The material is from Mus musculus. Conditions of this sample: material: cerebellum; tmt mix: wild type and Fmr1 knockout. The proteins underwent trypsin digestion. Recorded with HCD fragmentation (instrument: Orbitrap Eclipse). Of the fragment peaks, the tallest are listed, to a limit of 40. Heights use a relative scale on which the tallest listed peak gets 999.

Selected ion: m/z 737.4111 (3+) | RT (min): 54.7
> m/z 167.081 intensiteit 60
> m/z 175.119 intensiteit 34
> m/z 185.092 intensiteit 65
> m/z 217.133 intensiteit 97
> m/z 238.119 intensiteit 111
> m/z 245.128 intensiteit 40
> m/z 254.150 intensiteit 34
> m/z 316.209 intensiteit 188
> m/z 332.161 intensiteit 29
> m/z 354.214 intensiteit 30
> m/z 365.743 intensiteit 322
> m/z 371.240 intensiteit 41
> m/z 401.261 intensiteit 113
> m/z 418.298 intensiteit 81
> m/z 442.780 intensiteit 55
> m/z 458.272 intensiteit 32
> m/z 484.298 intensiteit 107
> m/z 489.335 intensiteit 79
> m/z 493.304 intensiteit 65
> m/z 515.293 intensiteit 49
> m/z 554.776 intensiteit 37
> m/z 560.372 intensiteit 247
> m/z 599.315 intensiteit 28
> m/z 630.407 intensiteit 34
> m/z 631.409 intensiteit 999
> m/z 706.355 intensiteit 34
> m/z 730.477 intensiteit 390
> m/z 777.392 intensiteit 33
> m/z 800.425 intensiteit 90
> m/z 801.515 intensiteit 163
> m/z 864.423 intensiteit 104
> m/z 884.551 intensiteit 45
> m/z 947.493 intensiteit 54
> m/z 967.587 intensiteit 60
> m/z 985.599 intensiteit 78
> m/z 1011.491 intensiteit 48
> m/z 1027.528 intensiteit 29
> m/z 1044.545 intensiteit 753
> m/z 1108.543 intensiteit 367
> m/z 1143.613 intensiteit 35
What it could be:
* [TMTpro]-LAAAVATTVPFSATM[Oxidation]SPVR - 99%
PTMs: a TMTpro tag on the N-terminus and oxidation on M15
Molecular formula: C92[13C]7H165N23[15N]2O29S
Monoisotopic mass: 2209.2101 Da
Bond coverage: 14 of 18
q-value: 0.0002
Residues whose order the peaks leave open: T7-V9, T14-M15, P17-V18
Ions assigned: internal-SP-H2O = 167.081, y1 = 175.119, internal-SP = 185.092, internal-PF-CO = 217.133, internal-PF = 245.128, internal-PFS = 332.161, y3-NH3 = 354.214, y3 = 371.240, b1 = 418.298, y4 = 458.272, b2 = 489.335, y10++ = 554.776, b3 = 560.372, b4 = 631.409, y6 = 706.355, b5 = 730.477, y7 = 777.392, y8-CH4SO = 800.425, b6 = 801.515, y8 = 864.423, b7-H2O = 884.551, y9-CH4SO = 947.493, b8-H2O = 985.599, y9 = 1011.491, y10-CH4SO = 1044.545, y10 = 1108.543, y11-CH4SO = 1143.613